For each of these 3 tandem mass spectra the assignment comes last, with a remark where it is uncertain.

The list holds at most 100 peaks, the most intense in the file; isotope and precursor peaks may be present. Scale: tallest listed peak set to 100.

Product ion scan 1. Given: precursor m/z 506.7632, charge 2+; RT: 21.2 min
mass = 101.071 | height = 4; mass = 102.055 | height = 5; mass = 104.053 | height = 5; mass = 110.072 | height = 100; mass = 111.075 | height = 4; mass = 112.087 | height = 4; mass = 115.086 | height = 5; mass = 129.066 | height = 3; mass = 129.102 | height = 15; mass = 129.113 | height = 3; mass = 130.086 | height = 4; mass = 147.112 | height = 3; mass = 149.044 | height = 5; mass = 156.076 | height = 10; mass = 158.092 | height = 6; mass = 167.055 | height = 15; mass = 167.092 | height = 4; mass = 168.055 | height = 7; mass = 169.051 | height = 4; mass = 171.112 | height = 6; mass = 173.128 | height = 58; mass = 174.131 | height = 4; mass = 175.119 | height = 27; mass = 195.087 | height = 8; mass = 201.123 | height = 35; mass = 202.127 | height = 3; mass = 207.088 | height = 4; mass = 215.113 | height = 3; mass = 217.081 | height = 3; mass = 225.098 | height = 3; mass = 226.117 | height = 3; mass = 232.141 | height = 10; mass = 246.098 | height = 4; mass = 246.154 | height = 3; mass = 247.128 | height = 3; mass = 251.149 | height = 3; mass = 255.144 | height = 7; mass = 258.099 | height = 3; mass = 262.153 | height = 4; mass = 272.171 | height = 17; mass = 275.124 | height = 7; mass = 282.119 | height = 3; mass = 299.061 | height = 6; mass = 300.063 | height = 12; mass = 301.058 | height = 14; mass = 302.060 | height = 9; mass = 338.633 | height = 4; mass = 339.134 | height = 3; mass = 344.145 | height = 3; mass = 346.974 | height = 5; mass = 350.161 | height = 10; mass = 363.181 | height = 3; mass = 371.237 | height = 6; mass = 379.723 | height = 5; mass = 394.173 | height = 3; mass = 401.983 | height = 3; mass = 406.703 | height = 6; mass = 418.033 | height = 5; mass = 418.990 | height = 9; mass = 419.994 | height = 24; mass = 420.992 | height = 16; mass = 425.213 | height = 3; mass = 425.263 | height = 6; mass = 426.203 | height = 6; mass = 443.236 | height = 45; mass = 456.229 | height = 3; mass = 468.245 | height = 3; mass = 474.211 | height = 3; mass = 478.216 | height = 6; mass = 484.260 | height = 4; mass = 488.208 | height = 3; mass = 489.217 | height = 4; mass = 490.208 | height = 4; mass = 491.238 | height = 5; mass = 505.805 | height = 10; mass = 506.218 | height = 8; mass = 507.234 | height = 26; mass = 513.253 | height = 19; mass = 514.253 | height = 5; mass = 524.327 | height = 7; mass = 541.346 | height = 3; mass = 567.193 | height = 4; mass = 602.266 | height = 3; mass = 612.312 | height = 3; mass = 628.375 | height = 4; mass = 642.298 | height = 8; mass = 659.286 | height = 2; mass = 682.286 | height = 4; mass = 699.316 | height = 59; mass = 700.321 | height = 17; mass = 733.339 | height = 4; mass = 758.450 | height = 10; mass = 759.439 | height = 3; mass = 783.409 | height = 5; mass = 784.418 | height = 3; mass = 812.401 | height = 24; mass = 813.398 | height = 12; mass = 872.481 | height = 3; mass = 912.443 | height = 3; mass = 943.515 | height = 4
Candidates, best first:
- SLIGEGSHGR | likely, 75%
Precursor neutral mass: 1011.512 Da
Peak identities:
- Imm-H, 110.072
- y7, 699.316
- a2, 173.128
- b2, 201.123
- y1, 175.119
- y8, 812.401
- y5, 513.253
- y7 13C, 700.321
- y8 13C, 813.398
- y7 2+, 350.161
- y2, 232.141
- y6, 642.298
- HG internal, 195.087
- y8 2+, 406.703
- y1-NH3, 158.092
- IG internal, 171.112
- Imm-E, 102.055
- y5 13C, 514.253
- y7-NH3, 682.286
- a2 13C, 174.131
- Imm-H 13C, 111.075
- HG-CO internal, 167.092
- SH-H2O internal, 207.088
- Imm-R-NH3, 112.087
- GSH internal, 282.119
- SH internal, 225.098
- y4, 456.229
- b2 13C, 202.127
- Imm-R, 129.113
- y2-NH3, 215.113

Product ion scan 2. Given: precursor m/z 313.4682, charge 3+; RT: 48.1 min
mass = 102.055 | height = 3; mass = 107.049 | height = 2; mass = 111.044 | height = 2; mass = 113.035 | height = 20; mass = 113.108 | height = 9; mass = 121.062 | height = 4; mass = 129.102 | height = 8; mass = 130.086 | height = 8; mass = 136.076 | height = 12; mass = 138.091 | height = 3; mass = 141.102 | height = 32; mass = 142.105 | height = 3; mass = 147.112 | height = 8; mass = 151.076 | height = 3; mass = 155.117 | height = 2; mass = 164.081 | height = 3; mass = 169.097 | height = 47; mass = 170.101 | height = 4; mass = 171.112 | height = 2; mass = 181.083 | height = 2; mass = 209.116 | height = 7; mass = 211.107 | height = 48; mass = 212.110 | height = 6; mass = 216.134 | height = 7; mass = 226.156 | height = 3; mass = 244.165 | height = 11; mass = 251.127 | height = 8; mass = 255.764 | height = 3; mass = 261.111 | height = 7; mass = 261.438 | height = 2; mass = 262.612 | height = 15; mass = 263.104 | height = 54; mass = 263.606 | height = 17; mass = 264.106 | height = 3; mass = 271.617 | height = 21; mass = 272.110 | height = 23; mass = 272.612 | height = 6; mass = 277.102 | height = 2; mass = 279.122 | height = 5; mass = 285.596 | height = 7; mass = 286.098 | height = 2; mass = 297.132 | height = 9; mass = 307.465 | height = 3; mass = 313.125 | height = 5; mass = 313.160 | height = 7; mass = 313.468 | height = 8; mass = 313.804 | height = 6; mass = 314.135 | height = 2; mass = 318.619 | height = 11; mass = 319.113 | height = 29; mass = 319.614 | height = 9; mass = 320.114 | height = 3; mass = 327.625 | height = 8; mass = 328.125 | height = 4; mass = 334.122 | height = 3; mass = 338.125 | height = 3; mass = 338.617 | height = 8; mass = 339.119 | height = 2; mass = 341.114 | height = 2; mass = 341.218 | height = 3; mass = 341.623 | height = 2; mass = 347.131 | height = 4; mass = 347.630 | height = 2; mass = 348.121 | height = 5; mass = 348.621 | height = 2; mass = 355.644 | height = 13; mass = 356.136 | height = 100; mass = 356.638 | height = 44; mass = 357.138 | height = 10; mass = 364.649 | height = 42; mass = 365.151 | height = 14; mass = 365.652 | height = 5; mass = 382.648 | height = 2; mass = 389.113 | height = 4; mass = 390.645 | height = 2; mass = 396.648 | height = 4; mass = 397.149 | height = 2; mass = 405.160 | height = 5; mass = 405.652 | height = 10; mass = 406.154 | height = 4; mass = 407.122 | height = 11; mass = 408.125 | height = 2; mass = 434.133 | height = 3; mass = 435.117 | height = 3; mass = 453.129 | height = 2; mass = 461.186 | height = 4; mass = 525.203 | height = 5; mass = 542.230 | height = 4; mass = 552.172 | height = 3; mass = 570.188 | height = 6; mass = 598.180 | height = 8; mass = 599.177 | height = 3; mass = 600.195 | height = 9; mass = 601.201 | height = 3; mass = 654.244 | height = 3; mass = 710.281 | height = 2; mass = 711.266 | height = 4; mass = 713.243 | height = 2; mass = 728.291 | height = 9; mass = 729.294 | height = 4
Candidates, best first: unidentified
Precursor neutral mass: 937.383 Da

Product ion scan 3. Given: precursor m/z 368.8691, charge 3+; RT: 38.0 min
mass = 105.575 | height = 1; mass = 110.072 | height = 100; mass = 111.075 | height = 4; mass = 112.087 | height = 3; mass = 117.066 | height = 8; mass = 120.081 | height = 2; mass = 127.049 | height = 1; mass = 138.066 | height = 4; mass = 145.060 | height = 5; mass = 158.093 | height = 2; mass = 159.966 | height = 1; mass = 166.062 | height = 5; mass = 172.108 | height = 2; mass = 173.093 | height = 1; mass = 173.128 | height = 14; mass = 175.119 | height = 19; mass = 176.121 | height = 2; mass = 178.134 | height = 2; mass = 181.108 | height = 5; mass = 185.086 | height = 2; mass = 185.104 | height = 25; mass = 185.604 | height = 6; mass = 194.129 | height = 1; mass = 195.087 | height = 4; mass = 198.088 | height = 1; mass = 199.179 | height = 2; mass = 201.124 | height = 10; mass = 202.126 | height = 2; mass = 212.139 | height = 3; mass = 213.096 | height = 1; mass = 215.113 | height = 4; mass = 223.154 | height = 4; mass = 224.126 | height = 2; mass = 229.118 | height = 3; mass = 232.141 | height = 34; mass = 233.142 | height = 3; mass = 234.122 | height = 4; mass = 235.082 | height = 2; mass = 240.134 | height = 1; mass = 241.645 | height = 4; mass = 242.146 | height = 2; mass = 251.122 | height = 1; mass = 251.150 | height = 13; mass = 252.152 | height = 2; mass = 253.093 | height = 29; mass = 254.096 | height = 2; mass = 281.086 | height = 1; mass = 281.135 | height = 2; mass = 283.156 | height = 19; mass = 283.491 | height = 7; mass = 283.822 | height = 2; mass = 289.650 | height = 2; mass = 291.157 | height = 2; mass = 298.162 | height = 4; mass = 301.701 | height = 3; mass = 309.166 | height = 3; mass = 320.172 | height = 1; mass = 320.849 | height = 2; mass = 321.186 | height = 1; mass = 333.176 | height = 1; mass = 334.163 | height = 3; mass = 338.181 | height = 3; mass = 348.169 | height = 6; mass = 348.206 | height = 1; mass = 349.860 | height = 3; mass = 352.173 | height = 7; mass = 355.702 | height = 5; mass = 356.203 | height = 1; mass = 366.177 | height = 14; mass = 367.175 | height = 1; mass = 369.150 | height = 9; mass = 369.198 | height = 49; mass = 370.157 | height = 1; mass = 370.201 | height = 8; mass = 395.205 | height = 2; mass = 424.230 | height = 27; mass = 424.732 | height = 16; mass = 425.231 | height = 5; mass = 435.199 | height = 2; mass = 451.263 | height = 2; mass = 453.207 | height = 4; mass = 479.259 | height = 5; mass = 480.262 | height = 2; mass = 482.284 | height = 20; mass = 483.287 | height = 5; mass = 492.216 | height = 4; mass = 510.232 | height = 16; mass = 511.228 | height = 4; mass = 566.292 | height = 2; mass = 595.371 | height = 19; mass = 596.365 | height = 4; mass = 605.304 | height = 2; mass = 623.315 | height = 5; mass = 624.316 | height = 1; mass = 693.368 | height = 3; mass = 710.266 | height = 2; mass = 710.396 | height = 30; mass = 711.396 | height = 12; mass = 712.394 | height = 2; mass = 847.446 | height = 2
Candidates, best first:
- (+57.02)-SLHDILHGR | very likely, 90%
Chemical formula: C47H77N17O14 | Explained intensity: 74% | Bond coverage: 8 of 8 | Precursor neutral mass: 1103.585 Da
Peak identities:
- Imm-H, 110.072
- y2, 232.141
- y6, 710.396
- HD internal, 253.093
- y7 2+, 424.230
- y3 2+, 185.104
- y4, 482.284
- y5, 595.371
- y1, 175.119
- y7 3+, 283.156
- b4, 510.232
- y7 2+ 13C, 424.732
- LHD internal, 366.177
- LH internal, 251.150
- y6 13C, 711.396
- DI-CO internal, 201.124
- a1, 117.066
- y7 3+ 13C, 283.491
- y3-NH3, 352.173
- y3 2+ 13C, 185.604
- y6 2+, 355.702
- y4 13C, 483.287
- b5, 623.315
- LHDI internal, 479.259
- y7 2+ 13C2, 425.231
- b1, 145.060
- HG internal, 195.087
- Imm-H 13C, 111.075
- LH-CO internal, 223.154
- y2-NH3, 215.113
- b4-H2O, 492.216
- y4 2+, 241.645
- DI internal, 229.118
- y2 13C, 233.142
- Imm-R-NH3, 112.087
- y6-NH3, 693.368
- LHDI internal 13C, 480.262
- y1-NH3, 158.093
- y6 13C2, 712.394
- HD internal 13C, 254.096
- y1 13C, 176.121
- LH internal 13C, 252.152
- y7 3+ 13C2, 283.822
- y8 3+, 320.849
- y7, 847.446
- b3, 395.205
- DI-CO internal 13C, 202.126
- b5-H2O, 605.304
- y4 2+ 13C, 242.146
- y8 3+ 13C, 321.186
- b2-H2O, 240.134
- b5 13C, 624.316
- y6 2+ 13C, 356.203

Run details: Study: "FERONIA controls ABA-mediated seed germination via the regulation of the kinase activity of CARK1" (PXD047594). The sample was prepared from Arabidopsis thaliana. The study asks how the receptor-like kinase FERONIA controls ABA-mediated seed germination through the cytoplasmic kinase CARK1. The single deposited run is an LC-MS/MS analysis of CARK1 protein pulled down by immunoprecipitation, used to map the residues that FER phosphorylates. Recorded for this sample: material: immunoprecipitated protein; extract: immunoprecipitation, tryptic digest. Protease for the digest: trypsin. Mass spectrometer Q Exactive HF, fragmentation HCD.